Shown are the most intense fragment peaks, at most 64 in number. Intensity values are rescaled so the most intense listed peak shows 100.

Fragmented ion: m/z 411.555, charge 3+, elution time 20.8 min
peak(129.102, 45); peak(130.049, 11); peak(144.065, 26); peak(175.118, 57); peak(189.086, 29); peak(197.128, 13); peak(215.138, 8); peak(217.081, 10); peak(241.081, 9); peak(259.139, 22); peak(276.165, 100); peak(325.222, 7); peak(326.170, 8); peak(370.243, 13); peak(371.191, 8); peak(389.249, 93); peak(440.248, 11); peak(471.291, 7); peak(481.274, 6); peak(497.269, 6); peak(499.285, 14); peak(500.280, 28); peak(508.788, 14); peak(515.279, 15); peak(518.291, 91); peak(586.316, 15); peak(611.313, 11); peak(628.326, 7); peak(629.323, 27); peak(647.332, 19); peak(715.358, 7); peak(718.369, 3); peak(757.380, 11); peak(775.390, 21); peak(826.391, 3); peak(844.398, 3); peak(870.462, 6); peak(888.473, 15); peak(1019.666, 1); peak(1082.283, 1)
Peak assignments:
y1 +R 175.118
y2 +T 276.165
y3 +I 389.249
y4 +E 518.291
y5 +E 647.332
y6 +A 718.369
y7 +G 775.390
y8 +L 888.473
y9^2 +K 508.788
b2 +DT 217.081
b5 +KLG 515.279
b6 +A 586.316
b7 +E 715.358
b8 +E 844.398
y2-NH3 259.139
y4-H2O 500.280
y5-H2O 629.323
y7-H2O 757.380
y8-H2O 870.462
b4-H2O 440.248
b5-H2O 497.269
b8-H2O 826.391
a2 189.086
internal IT-H2O 197.128
internal IT 215.138
internal KLGA 370.243
internal LGAE 371.191
Peptide: DTKLGAEEITR
Match probability: 99%
PTMs: none | Elemental formula: C51H89N15O20 | Intensity explained: 81% | Backbone bonds with an ion: 9 of 10 | Protein's organism: Mycolicibacterium smegmatis | Neutral mass: 1231.643 Da

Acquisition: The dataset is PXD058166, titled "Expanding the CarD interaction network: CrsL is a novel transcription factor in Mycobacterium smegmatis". In terms of species, the sample is from Mycolicibacterium smegmatis. The sample: material: cells; genotype: CarD-FLAG; treatment: anhydrotetracycline induction; dose: 1 ng/mL anhydrotetracycline; time: exponential phase (6 h); medium: Middlebrook 7H9 with 0.2% glycerol and 0.05% Tween 80; extract: anti-FLAG immunoprecipitation eluate. Peptides were generated by digestion with trypsin. Spectra from Orbitrap Fusion Lumos, fragmentation method HCD.